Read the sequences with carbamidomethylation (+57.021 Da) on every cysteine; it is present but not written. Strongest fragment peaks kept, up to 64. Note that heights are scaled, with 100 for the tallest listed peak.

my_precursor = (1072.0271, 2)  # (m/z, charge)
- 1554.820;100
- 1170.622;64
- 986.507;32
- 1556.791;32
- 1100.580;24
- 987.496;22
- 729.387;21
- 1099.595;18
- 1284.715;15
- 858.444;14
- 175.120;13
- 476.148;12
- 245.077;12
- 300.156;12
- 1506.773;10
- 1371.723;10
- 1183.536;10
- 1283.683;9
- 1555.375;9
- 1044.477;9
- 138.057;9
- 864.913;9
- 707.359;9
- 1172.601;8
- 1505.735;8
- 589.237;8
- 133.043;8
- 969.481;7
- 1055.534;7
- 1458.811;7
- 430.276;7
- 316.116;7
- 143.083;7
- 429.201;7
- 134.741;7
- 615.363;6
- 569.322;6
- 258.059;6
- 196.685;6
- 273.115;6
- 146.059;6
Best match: IADQ[+0.9840]CPSSLAIQENANALAR
Assignment confidence: very high, 98%
Alternative assignments: nothing close
Formula: C88H147N27O33S; Precursor mass error: +1.0 ppm; Matched intensity: 61%; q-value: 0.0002; Source protein: Fructose-bisphosphate aldolase B (ALDOB, P05062); Residues whose order the peaks leave open: I1-D3, P6-S8, A15-N16, A17-A19
Fragment assignments:
mz,ion
1554.820,y_15
1170.622,y_11
986.507,y_9
729.387,y_7
1099.595,y_10
858.444,y_8
175.120,y_1
476.148,int. ADQ[+0.9840]C
245.077,int. DQ[+0.9840]
300.156,b_3
1283.683,y_12
1044.477,b_10
589.237,b_5
133.043,imm(C(cam))
969.481,y_9-NH3
430.276,y_4
316.116,int. ADQ[+0.9840]
429.201,b_4
615.363,y_6

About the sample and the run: Species of origin: Homo sapiens. Sample conditions: material: laser-microdissected glomeruli (FFPE kidney biopsy). The digestion used trypsin.